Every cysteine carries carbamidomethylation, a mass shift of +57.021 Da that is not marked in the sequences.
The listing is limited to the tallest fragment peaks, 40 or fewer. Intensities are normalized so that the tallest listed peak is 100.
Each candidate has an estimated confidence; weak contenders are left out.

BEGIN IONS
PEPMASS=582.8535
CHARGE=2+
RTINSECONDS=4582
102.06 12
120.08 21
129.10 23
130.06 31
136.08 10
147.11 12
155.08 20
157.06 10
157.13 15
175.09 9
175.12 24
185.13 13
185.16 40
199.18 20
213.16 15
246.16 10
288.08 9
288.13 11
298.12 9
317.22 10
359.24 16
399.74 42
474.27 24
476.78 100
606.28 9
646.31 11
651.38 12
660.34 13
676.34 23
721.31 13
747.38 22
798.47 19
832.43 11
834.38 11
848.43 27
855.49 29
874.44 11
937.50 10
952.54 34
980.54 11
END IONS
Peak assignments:
147.11 y1
317.22 y3
798.47 y8
399.74 y8++
855.49 y9
952.54 y10
476.78 y10++
213.16 b2
129.10 y1-H2O
185.16 a2
Rank 1: VIPGPGIVDGLK - probable
Mods: none
Elemental formula: C54H93N13O15
Monoisotopic mass: 1163.6914 Da
Error: +0.9 ppm
Intensity explained: 42%
Backbone bonds with an ion: 5 of 11
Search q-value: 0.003
From protein: Uridine 5'-monophosphate synthase (AXG93_977s1020, A0A176WBH2)
Taxon: Marchantia polymorpha
Peptide ends: one end was not made by the enzyme

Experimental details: This one is from Marchantia polymorpha. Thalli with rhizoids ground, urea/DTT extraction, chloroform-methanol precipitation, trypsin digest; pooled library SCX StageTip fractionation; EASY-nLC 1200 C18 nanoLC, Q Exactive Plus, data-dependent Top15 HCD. Sample details: run type: fraction series; material: thallus with rhizoids; pooled conditions: Tak-1, Tak-2, Mpfer-1, Mpmri-1; extract: strong cation exchange fractionation; fraction: SCX fraction 7. The digesting enzyme was trypsin. The peptide ions were fragmented by HCD; the mass spectrometer was Q Exactive Plus.